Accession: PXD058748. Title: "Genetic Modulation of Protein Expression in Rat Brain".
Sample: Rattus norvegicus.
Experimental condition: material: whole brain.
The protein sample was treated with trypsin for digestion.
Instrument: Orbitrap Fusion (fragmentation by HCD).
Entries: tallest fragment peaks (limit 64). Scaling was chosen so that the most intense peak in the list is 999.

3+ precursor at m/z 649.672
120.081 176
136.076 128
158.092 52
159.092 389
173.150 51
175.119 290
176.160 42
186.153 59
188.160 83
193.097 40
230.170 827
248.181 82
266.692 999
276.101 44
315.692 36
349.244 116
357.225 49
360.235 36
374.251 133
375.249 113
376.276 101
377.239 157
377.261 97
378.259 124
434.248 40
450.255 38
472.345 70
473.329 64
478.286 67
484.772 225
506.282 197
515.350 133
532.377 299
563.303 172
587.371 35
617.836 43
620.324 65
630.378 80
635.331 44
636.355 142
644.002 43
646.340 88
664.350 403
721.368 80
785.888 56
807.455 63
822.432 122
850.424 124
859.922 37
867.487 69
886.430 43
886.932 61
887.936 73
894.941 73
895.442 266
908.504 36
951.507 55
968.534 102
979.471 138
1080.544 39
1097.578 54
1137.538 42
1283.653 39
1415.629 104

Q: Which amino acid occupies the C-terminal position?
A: R, arginine.

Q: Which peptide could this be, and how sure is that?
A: (tmt)-FEGTWETGYDK(tmt)R
Assignment confidence: high, 99%

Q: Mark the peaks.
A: imm(F) (120.081), imm(Y) (136.076), y1-NH3 (158.092), imm(W) (159.092), y1 (175.119), tag ion (230.170), y2²⁺ (266.692), y3-NH3²⁺ (315.692), a1 (349.244), b1 (377.239), y5²⁺ (434.248), a2 (478.286), y6²⁺ (484.772), b2 (506.282), y2-NH3 (515.350), y2 (532.377), b3 (563.303), y3-NH3 (630.378), a4 (636.355), p-NH3³⁺ (644.002), b4-H2O (646.340), b4 (664.350), y10²⁺ (721.368), y11²⁺ (785.888), a5 (822.432), b5 (850.424), y5 (867.487), y6-NH3 (951.507), y6 (968.534), b6 (979.471), y7-NH3 (1080.544), y7 (1097.578), b8 (1137.538), y8 (1283.653), b10 (1415.629)

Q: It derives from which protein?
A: Adhesion G protein-coupled receptor L1 (Adgrl1, O88917), residues 302 to 313.